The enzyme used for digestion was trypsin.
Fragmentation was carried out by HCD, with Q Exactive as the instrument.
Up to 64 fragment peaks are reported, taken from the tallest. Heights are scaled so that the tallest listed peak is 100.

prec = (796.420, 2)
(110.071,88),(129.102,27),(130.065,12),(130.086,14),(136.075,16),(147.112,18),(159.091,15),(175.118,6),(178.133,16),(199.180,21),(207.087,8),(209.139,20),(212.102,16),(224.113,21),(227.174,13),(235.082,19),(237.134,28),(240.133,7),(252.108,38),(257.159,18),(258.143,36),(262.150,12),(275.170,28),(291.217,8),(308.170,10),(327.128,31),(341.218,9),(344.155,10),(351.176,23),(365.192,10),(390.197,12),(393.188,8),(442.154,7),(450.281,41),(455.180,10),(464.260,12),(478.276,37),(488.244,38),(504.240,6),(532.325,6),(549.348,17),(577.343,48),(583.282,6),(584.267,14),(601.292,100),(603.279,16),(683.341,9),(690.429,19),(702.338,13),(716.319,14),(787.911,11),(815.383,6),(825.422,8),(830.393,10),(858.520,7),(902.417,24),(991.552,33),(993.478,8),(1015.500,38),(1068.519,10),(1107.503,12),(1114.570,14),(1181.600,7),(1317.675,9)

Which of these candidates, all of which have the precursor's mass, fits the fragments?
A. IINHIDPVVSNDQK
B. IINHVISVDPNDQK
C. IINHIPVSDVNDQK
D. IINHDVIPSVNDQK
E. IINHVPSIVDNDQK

B, IINHVISVDPNDQK. Matched fragment ions of the b and y series: 10 for A, 18 for B, 10 for C, 10 for D and 12 for E.

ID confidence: 0.99
Marked peaks: 601.292 -> y5, 110.071 -> Imm-H, 577.343 -> b5, 450.281 -> a4, 1015.500 -> y9, 252.108 -> internal NH, 478.276 -> b4, 258.143 -> y2-NH3, 991.552 -> b9, 327.128 -> internal DPN, 275.170 -> y2, 237.134 -> internal HV, 129.102 -> y1-H2O, 902.417 -> y8, 351.176 -> internal NHV, 224.113 -> internal NH-CO, 199.180 -> a2, 209.139 -> internal HV-CO, 690.429 -> b6, 257.159 -> y2-H2O, 147.112 -> y1, 549.348 -> a5, 212.102 -> internal PN, 716.319 -> y6, 584.267 -> y5-NH3, 1114.570 -> y10, 130.086 -> y1-NH3, 227.174 -> b2, 390.197 -> y3, 464.260 -> internal INHV, 787.911 -> parent-NH3^2, 365.192 -> internal INH, 1317.675 -> b12, 683.341 -> y12^2, 341.218 -> b3, 442.154 -> internal DPND, 858.520 -> b8-H2O, 504.240 -> y4, 583.282 -> y5-H2O, 815.383 -> y7